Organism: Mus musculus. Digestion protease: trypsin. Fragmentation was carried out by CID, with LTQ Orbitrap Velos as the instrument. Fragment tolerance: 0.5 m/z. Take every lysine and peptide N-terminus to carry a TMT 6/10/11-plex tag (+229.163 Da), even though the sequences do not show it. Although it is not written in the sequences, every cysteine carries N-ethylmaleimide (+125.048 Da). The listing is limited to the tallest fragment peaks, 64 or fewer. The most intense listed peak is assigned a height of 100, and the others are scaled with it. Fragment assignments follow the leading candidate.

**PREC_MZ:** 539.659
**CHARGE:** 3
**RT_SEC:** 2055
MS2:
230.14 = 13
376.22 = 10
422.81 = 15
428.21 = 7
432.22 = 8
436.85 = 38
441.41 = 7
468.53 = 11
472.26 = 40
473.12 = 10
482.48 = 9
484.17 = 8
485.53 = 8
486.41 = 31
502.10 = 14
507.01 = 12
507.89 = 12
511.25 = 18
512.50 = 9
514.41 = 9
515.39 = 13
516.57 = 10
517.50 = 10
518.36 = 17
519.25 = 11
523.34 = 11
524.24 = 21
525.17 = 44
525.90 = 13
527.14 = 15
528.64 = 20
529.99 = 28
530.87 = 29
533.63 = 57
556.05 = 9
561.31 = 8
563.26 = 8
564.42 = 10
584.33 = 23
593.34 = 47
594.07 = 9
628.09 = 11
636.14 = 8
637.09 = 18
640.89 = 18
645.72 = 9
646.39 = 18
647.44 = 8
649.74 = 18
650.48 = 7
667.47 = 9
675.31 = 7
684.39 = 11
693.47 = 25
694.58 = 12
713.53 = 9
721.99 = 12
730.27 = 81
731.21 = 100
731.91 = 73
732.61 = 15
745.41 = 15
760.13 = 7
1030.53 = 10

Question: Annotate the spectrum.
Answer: 432.22 is y(4), 646.39 is y(6), 745.41 is y(7), 1030.53 is y(9), 436.85 is b(3) 2+, 486.41 is b(4) 2+, 593.34 is b(6) 2+, 693.47 is b(8) 2+, 721.99 is b(9) 2+, 647.44 is y(6) 13C

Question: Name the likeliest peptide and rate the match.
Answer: KGCVITISGR
ID confidence: 99%
Competing matches: none

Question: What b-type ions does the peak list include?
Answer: b3, b4, b6, b8 and b9.

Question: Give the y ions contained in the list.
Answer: y4, y6, y7 and y9.

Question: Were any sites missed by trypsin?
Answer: Missed cleavage count: 1; located after K1.

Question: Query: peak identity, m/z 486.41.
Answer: You are looking at b(4) 2+ at m/z 486.41, which corresponds to the first 4 residues (KGCV), charge 2+.